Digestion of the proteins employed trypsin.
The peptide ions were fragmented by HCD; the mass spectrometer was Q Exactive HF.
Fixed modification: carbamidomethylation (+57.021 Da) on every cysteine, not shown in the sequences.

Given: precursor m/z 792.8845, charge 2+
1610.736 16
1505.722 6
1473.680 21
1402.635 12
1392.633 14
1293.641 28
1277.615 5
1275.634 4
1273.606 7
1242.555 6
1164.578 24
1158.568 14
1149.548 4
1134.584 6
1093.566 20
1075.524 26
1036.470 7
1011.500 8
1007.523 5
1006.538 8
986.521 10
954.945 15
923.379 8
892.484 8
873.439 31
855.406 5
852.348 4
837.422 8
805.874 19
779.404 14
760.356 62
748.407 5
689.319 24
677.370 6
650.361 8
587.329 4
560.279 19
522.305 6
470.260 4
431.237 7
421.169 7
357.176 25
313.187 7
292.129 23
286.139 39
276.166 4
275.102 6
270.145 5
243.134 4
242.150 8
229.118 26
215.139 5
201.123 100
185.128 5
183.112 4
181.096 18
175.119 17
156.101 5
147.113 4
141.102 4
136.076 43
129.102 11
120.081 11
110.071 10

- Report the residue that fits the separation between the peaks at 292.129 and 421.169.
  Delta = 129.040; match: glutamate (E) (residue mass 129.043).

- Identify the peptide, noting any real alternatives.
  YQEASNLEQFVTR [almost certain]

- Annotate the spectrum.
  175.119 is y1; 276.166 is y2; 522.305 is y4; 650.361 is y5; 779.404 is y6; 892.484 is y7; 1006.538 is y8; 1093.566 is y9; 1293.641 is y11; 292.129 is b2; 421.169 is b3; 1275.634 is y11-H2O; 275.102 is b2-NH3; 1392.633 is b12-H2O; 357.176 is internal-NLE; 120.081 is Imm-F; 136.076 is Imm-Y

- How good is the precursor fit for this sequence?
  Expected m/z 792.8863; deviation -2.2 ppm.